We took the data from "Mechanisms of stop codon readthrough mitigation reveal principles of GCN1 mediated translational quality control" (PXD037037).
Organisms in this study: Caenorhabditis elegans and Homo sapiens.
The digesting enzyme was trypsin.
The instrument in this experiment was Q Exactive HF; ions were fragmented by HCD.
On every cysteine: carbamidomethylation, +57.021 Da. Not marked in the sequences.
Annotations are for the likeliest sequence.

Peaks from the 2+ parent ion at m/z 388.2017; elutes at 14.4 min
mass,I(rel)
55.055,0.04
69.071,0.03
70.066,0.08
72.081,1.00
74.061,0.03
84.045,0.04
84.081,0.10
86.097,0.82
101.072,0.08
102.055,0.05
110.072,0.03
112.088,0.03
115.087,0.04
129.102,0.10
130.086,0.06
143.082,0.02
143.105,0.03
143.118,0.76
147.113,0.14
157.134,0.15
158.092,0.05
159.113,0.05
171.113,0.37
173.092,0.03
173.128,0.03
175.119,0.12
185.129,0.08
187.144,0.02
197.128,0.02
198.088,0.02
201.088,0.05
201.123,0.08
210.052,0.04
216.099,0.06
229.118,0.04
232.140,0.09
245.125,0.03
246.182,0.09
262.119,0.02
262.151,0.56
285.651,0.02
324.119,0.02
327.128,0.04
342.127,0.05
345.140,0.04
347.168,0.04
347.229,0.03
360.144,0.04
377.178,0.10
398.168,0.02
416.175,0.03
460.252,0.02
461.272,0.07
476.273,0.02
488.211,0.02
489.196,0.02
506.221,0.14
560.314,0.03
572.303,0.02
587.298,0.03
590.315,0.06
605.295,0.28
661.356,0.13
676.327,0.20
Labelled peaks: 175.119: y1 | 262.151: y2 | 377.178: y3 | 506.221: y4 | 605.295: y5 | 676.327: y6 | 171.113: b2 | 158.092: y1-NH3 | 245.125: y2-NH3 | 488.211: y4-H2O | 489.196: y4-NH3 | 143.118: a2 | 201.123: internal VE-CO | 229.118: internal VE | 72.081: Imm-V | 84.045: Imm-E-H2O | 102.055: Imm-E | 112.088: Imm-R-NH3
Top hit: VAVEDSR, probability 0.99
Precursor mass error: +2.1 ppm
Share of listed intensity explained: 56%